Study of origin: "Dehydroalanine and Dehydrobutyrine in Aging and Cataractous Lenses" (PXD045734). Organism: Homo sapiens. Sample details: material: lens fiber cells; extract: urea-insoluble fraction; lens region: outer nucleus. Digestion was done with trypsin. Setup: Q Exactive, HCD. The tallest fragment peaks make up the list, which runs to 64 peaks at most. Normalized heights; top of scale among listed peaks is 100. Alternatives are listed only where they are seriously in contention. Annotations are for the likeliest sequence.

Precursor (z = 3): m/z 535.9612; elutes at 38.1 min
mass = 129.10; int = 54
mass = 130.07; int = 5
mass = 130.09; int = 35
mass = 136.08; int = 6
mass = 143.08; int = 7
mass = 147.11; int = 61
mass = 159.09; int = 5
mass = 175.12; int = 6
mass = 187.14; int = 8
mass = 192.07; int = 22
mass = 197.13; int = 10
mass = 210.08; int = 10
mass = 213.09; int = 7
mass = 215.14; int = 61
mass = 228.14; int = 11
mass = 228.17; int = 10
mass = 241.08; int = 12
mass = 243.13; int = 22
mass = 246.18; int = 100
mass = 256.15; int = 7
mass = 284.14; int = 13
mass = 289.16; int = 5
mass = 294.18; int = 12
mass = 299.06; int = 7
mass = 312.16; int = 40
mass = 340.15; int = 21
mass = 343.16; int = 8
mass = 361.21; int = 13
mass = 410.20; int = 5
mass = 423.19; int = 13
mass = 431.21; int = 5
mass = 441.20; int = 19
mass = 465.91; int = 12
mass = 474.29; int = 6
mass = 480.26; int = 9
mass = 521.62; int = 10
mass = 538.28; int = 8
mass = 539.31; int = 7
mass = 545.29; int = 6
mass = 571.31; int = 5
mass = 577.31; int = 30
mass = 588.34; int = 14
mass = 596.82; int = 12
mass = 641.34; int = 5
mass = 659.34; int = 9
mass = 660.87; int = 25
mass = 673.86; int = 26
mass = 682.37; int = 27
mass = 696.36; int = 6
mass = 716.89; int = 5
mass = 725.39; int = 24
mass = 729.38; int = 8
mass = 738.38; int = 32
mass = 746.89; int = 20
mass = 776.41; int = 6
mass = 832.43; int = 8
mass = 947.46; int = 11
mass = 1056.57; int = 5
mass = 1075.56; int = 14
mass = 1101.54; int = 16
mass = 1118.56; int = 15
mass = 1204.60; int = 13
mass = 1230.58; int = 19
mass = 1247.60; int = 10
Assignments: 147.11 [y1 +K]; 246.18 [y2 +V]; 361.21 [y3 +D]; 474.29 [y4 +L]; 588.34 [y5 +N]; 539.31 [y9^2]; 596.82 [y10^2 +D]; 682.37 [y11^2 +K[+43.0058]]; 746.89 [y12^2 +E]; 243.13 [b2 +LE]; 832.43 [b6]; 129.10 [y1-H2O]; 130.09 [y1-NH3]; 228.17 [y2-H2O]; 571.31 [y5-NH3]; 673.86 [y11-NH3^2]; 738.38 [y12-NH3^2]; 215.14 [a2]; 228.14 [internal NL]; 343.16 [internal NLD]
Putative IDs:
1) LEK[+43.0058]DRFSVNLDVK [90%]
Molecular formula: C70H116N20O23
Mass error: +5.9 ppm
Backbone bonds with an ion: 10 of 12
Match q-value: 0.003
Organism: Homo sapiens
Stretches of unproven order: R5-F6, S7-V8